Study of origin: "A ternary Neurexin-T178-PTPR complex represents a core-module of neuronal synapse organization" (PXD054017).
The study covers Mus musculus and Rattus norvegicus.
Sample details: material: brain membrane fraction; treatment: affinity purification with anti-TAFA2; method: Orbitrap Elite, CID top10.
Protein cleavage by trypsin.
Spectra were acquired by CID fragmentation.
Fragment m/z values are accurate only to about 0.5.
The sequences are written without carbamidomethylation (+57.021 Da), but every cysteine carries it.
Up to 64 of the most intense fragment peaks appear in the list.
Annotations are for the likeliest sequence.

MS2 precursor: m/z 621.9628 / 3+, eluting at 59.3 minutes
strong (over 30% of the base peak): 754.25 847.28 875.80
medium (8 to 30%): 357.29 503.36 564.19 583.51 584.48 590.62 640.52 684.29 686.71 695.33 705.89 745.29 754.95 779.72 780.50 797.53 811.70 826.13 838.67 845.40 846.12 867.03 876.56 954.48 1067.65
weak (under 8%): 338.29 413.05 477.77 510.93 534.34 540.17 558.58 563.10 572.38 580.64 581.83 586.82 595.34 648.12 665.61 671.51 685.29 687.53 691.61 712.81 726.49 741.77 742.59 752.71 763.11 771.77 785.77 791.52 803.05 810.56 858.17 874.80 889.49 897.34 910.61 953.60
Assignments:
810.56,y6
954.48,y8 +GS
477.77,y8²⁺
1067.65,y9 +L
534.34,y9²⁺
705.89,y12²⁺ +DDI
754.25,y13²⁺ +P
503.36,y13³⁺
847.28,y15²⁺ +AD
875.80,y16²⁺ +G
357.29,b4
684.29,b7 +PDD
797.53,b8 +I
910.61,b9 +L
838.67,y15-H2O²⁺
867.03,y16-H2O²⁺
695.33,y5 or b14-H2O²⁺
685.29,b7 M+1
Candidate sequences:
1) IGADPDDILGSN[Deamidated]HTYFK [very high]
Modifications: deamidation on N12
Calculated monoisotopic mass: 1862.8687 Da
Matched intensity: 50%
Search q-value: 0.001
Stretches of unproven order: A3-D4, G10-S11, N12-K17